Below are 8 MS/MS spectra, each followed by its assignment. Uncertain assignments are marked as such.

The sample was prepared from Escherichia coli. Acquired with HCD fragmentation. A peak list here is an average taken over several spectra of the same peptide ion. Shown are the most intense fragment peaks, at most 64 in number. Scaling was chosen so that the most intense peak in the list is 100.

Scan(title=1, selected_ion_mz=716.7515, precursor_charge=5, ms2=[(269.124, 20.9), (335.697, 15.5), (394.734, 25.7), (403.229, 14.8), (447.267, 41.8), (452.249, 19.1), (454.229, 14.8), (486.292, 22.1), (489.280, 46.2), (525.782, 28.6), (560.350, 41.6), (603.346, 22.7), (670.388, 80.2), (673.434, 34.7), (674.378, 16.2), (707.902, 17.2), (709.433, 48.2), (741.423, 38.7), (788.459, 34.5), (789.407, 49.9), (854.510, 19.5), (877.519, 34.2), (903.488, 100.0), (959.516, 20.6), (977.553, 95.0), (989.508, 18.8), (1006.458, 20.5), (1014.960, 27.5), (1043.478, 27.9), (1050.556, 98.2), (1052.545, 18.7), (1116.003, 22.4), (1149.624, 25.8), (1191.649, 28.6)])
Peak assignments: 447.267 = y4; 560.350 = y5 +L; 673.434 = y6 +I; 788.459 = y7 +D; 394.734 = y7++; 903.488 = y8 +N(deam); 452.249 = y8++; 1050.556 = y9 +F; 525.782 = y9++; 1149.624 = y10 +V; 454.229 = int PGLAD
ID: SLEANNGHDGTWIAHPGLADTAMAVFN(deam)DILGSRK
Confidence: 60%
Alternative assignments: none

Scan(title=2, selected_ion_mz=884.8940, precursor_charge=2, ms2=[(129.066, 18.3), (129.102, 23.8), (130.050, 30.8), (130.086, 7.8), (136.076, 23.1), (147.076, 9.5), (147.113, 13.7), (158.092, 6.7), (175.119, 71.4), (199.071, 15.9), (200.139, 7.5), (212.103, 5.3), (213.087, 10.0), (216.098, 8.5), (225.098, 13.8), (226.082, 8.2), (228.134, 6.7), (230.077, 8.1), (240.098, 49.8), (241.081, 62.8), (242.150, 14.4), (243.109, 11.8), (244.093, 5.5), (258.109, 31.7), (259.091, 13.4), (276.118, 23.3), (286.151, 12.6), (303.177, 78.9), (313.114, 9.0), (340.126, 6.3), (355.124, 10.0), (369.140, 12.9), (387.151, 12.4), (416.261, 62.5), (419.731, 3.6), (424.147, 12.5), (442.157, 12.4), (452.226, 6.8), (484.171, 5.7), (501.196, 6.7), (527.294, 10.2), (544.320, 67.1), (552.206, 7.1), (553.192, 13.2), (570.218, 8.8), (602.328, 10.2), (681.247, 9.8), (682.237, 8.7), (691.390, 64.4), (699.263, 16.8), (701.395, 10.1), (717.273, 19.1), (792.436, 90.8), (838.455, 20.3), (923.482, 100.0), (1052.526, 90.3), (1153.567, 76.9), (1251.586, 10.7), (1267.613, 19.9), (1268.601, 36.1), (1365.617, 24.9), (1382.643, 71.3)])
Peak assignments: 175.119 = y1 +R; 303.177 = y2 +Q; 416.261 = y3 +I; 544.320 = y4 +Q; 691.390 = y5 +F; 792.436 = y6 +T; 923.482 = y7 +M; 1052.526 = y8 +E; 1153.567 = y9 +T; 1268.601 = y10 +N(deam); 1382.643 = y11 +N; 130.050 = b1 +(ac)-S; 259.091 = b2 +E; 387.151 = b3 +Q; 501.196 = b4 +N; 717.273 = b6 +N(deam)T; 158.092 = y1-NH3; 286.151 = y2-NH3; 527.294 = y4-NH3; 1365.617 = y11-NH3; 241.081 = b2-H2O; 369.140 = b3-H2O; 484.171 = b4-NH3; 699.263 = b6-H2O; 230.077 = int NN(deam); 240.098 = int EQ-H2O; 242.150 = int QI; 243.109 = int QN; 258.109 = int EQ
ID: (ac)-SEQNN(deam)TEMTFQIQR
Confidence: 90%
Alternative assignments: (ac)-SEQN(deam)NTEMTFQIQR [5%]
Bonds covered: 13 of 13

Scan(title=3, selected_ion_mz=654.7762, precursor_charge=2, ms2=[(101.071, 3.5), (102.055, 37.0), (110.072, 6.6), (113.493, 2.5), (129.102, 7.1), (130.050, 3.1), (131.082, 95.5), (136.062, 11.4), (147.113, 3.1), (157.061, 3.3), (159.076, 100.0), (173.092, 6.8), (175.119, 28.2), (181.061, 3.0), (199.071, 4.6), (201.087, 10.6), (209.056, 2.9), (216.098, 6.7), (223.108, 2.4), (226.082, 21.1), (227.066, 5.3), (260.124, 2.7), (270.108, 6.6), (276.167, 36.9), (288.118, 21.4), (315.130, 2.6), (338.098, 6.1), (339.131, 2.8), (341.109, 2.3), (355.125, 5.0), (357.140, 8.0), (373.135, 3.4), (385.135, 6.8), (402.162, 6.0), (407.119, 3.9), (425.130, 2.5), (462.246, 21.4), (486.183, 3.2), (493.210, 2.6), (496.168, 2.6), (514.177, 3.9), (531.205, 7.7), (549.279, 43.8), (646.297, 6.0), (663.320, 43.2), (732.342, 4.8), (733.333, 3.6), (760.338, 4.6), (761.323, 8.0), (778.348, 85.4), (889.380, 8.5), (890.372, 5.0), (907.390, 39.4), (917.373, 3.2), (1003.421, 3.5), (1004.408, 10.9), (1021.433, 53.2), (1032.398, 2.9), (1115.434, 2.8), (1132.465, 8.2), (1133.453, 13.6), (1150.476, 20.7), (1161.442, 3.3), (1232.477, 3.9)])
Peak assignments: 175.119 = y1 +R; 276.167 = y2 +T; 462.246 = y3 +W; 549.279 = y4 +S; 663.320 = y5 +N; 778.348 = y6 +N(deam); 907.390 = y7 +E; 1021.433 = y8 +N; 1150.476 = y9 +E; 159.076 = b2 +SA; 288.118 = b3 +E; 402.162 = b4 +N; 531.205 = b5 +E; 646.297 = y5-NH3; 760.338 = y6-H2O; 761.323 = y6-NH3; 889.380 = y7-H2O; 890.372 = y7-NH3; 1003.421 = y8-H2O; 1004.408 = y8-NH3; 1132.465 = y9-H2O; 1133.453 = y9-NH3; 270.108 = b3-H2O; 385.135 = b4-NH3; 514.177 = b5-NH3; 131.082 = a2; 260.124 = a3; 173.092 = int AE-CO; 201.087 = int AE; 315.130 = int AEN; 355.125 = int ENE-H2O; 373.135 = int ENE; 102.055 = imm E
ID: SAENEN(deam)NSWTR
Confidence: 98%
Alternative assignments: none
Bonds covered: 9 of 10

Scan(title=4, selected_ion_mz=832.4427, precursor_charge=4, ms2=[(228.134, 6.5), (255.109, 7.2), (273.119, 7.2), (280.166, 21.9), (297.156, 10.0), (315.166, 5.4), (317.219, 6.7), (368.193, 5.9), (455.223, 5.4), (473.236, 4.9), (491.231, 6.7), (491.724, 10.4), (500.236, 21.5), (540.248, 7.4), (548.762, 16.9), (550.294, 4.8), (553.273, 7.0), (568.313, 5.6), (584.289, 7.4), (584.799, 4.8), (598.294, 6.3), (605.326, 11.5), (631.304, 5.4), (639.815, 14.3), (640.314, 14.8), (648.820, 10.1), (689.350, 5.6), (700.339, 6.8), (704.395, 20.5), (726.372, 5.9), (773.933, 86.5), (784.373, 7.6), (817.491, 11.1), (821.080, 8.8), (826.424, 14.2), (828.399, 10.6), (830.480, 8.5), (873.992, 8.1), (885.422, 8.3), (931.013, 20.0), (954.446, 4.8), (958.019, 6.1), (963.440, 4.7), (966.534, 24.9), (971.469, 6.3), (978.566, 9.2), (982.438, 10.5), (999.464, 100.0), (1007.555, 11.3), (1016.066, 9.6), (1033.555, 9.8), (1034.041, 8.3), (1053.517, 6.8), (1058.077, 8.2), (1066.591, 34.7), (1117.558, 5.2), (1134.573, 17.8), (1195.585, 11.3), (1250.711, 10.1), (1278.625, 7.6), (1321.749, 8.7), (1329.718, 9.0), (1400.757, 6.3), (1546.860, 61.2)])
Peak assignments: 317.219 = y3 +VAK; 978.566 = y9; 1250.711 = y12 +GSK; 1321.749 = y13 +A; 1546.860 = y15 +PQ; 773.933 = y15++; 830.480 = y16++ +I; 873.992 = y17++ +S; 931.013 = y18++ +N; 966.534 = y19++ +A; 1016.066 = y20++ +V; 1066.591 = y21++ +T; 553.273 = b5; 700.339 = b6 +F; 828.399 = b7 +Q; 885.422 = b8 +G; 999.464 = b9 +N; 500.236 = b9++; 548.762 = b10++ +P; 1195.585 = b11 +V; 598.294 = b11++; 648.820 = b12++ +T; 958.019 = y19-NH3++; 1007.555 = y20-NH3++; 1058.077 = y21-NH3++; 982.438 = b9-NH3; 491.231 = b9-H2O++; 491.724 = b9-NH3++; 540.248 = b10-NH3++; 1278.625 = b12-H2O; 639.815 = b12-H2O++; 689.350 = b13-H2O++; 971.469 = a9; 255.109 = int ANS-H2O; 273.119 = int ANS; 297.156 = int PQA; 315.166 = int NSI; 368.193 = int GNPV; 640.314 = b12-H2O++ iso1
ID: SQTVHFQGNPVTVANSIPQAGSKAQTFTLVAK
Confidence: 99%
Alternative assignments: none
Bonds covered: 17 of 31

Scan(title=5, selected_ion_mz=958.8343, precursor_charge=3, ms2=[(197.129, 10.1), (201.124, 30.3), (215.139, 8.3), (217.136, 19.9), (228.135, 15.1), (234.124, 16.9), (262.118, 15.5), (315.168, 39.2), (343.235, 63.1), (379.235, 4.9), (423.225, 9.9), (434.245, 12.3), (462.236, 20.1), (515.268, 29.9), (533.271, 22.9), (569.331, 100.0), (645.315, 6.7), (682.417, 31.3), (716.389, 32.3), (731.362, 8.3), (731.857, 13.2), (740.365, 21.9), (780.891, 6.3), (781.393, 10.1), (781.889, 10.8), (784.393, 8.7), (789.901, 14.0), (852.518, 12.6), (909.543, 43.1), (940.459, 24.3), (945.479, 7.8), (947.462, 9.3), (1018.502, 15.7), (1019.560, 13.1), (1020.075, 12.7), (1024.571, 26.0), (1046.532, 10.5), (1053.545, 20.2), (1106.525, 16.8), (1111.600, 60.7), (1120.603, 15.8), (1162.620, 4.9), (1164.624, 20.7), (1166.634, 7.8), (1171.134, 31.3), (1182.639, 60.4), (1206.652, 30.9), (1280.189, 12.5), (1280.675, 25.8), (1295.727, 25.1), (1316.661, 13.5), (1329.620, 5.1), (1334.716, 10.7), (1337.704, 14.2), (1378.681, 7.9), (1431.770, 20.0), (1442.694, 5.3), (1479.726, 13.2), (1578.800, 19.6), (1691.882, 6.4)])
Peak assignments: 343.235 = y3 +PVK; 569.331 = y5 +PE; 682.417 = y6 +L; 852.518 = y8 +GL; 909.543 = y9 +G; 1024.571 = y10 +D; 1111.600 = y11 +S; 1182.639 = y12 +A; 1295.727 = y13 +I; 1020.075 = y19++; 1280.675 = y24++; 1337.704 = y25++ +N; 201.124 = b2 +SL; 315.168 = b3 +N; 462.236 = b4 +F; 533.271 = b5 +A; 1164.624 = y12-H2O; 1162.620 = y22-H2O++; 515.268 = b5-H2O; 731.857 = b13-H2O++; 781.393 = b14-H2O++; 781.889 = b14-NH3++; 434.245 = a4; 197.129 = int PV; 228.135 = int LN; 234.124 = int NF-CO; 262.118 = int NF; 423.225 = int PEPV
ID: SLNFATSDN(deam)RPLYVIASDGGLLPEPVK
Confidence: 95%
Alternative assignments: none
Bonds covered: 14 of 26

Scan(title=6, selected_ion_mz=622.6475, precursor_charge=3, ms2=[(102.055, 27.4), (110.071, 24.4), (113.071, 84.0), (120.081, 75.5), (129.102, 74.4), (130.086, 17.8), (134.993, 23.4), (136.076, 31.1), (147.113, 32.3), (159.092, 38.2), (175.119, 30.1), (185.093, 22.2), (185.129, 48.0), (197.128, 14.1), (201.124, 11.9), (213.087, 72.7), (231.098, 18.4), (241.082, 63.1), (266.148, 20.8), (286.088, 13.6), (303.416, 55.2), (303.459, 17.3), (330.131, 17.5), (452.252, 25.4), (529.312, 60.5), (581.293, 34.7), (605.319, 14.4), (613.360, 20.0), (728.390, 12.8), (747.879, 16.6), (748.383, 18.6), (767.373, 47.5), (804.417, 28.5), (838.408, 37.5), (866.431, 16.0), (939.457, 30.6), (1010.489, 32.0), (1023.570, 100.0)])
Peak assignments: 147.113 = y1 +K; 452.252 = y4 +GFT; 581.293 = y5 +E; 767.373 = y6 +W; 838.408 = y7 +A; 939.457 = y8 +T; 1010.489 = y9 +A; 747.879 = y13++; 804.417 = y14++ +L; 129.102 = y1-H2O; 130.086 = y1-NH3; 241.082 = b2-H2O; 102.055 = a1; 231.098 = a2; 120.081 = imm F; 159.092 = imm W; 748.383 = y13++ iso1
ID: (ac)-SELNEKLATAWEGFTK
Confidence: 99%
Alternative assignments: none
Bonds covered: 9 of 15

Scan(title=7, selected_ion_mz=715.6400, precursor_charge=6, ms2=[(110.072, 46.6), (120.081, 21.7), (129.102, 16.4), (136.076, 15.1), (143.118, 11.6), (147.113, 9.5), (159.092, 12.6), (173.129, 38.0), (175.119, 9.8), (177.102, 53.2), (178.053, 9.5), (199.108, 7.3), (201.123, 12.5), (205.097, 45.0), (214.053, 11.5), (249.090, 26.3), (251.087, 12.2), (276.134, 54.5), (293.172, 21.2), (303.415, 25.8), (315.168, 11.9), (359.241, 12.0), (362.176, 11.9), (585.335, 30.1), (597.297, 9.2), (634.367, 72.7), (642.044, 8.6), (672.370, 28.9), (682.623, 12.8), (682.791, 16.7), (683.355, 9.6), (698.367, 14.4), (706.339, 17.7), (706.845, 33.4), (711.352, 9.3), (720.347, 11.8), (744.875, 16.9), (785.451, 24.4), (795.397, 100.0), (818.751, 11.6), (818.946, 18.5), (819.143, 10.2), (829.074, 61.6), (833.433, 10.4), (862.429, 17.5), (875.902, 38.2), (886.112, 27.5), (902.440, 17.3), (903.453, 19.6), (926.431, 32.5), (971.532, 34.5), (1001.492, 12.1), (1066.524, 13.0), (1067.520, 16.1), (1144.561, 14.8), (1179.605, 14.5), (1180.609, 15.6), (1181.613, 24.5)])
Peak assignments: 175.119 = y1 +R; 359.241 = y3 +IA; 585.335 = y5 +PE; 293.172 = y5++; 672.370 = y6 +S; 785.451 = y7 +L; 971.532 = y8 +W; 201.123 = b2 +SI; 173.129 = a2; 110.072 = imm H; 120.081 = imm F; 159.092 = imm W
ID: SIHDDDDDHDHAEKSDEDHHHGDFNM(ox)HLWLSPEIAR
Confidence: 60%
Alternative assignments: none

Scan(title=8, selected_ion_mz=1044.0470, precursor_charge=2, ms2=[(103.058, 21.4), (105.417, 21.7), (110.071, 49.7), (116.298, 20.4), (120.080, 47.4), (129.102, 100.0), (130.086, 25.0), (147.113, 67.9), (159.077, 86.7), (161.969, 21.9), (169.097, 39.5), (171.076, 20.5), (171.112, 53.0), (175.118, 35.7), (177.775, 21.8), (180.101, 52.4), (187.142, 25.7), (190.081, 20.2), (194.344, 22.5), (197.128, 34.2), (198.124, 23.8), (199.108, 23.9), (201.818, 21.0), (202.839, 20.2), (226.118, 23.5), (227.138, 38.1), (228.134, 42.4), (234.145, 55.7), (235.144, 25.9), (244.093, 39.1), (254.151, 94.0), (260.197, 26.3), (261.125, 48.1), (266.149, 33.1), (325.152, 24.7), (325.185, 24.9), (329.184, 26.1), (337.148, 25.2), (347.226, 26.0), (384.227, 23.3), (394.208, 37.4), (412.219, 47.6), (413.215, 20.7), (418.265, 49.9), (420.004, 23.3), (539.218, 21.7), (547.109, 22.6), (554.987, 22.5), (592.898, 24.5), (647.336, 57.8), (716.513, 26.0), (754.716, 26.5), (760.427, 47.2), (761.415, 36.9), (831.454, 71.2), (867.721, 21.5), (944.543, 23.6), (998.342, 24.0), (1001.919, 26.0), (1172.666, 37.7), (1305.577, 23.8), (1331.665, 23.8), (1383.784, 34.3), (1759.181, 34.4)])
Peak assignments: 147.113 = y1 +K; 234.145 = y2 +S; 347.226 = y3 +L; 418.265 = y4 +A; 647.336 = y6 +NN(deam); 760.427 = y7 +L; 831.454 = y8 +A; 944.543 = y9 +L; 1172.666 = y11 +DL; 159.077 = b2 +SA; 329.184 = b4 +LG; 129.102 = y1-H2O; 130.086 = y1-NH3; 254.151 = b3-H2O; 412.219 = b5-H2O; 413.215 = b5-H2O iso1
ID: SALGTLN(deam)EQDLLALNN(deam)ALSK
Confidence: 85%
Alternative assignments: SALGTLN(deam)EQDLLALN(deam)NALSK [10%]
Bonds covered: 11 of 19